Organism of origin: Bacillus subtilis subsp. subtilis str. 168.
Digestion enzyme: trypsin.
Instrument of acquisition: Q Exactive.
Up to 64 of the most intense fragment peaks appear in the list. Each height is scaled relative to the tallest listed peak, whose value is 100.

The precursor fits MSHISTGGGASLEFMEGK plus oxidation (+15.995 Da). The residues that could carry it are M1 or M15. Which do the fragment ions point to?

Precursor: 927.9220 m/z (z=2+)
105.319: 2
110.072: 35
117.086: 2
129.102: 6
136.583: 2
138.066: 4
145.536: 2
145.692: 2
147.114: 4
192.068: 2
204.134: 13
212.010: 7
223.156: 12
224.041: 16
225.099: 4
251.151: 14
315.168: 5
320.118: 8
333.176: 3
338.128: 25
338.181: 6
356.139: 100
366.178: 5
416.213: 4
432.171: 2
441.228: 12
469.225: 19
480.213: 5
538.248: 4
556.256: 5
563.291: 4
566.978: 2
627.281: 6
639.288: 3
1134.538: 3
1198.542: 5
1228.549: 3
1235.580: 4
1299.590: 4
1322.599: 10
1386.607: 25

The modification must be on M15, not on M1, to fit b3 at 356.139, b4 at 469.225 and y5 at 627.281. Site assignment: M15 (MSHISTGGGASLEFM(+15.99)EGK).

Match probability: 99%
Matched peaks: y1 = 147.114, y2 = 204.134, y3 = 333.176, y4 = 480.213, y5 = 627.281, y12 = 1198.542, y13 = 1299.590, b3 = 356.139, b4 = 469.225, b5 = 556.256, y1-H2O = 129.102, y3-H2O = 315.168, y4-CH4SO = 416.213, y12-CH4SO = 1134.538, b3-H2O = 338.128, b5-H2O = 538.248, b6-H2O = 639.288, a4 = 441.228, HI-CO internal = 223.156, SH internal = 225.099, HI internal = 251.151, SHI internal = 338.181, imm H = 110.072